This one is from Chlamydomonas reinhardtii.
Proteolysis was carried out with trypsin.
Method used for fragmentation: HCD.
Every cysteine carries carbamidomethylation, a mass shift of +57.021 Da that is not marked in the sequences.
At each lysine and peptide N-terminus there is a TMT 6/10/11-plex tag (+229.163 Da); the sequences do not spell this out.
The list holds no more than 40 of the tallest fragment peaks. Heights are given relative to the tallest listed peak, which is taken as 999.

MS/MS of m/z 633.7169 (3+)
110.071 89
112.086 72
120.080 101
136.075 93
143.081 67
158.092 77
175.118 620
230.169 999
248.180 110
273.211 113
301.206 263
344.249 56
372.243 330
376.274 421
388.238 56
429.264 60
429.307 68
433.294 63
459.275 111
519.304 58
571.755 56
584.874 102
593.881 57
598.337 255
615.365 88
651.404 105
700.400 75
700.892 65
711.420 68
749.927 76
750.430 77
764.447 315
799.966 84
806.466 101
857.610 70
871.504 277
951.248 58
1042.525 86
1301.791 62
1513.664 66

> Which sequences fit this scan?
AAPELSEDKVLLR
Conf.: 99%
Other contenders: none close

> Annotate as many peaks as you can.
y1 = 175.118; y5 = 857.610; y5++ = 429.307; y9 = 1301.791; y9++ = 651.404; y11++ = 764.447; y12++ = 799.966; b1 = 301.206; b2 = 372.243; b4 = 598.337; b5 = 711.420; b8 = 1042.525; b10++ = 749.927; b11++ = 806.466; y1-NH3 = 158.092; a1 = 273.211; a2 = 344.249; immonium R-NH3 = 112.086; tag ion = 230.169; b10++ iso1 = 750.430

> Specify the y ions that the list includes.
y1, y5, y9, y11 and y12.

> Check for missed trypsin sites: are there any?
The sequence shows 1: after K9.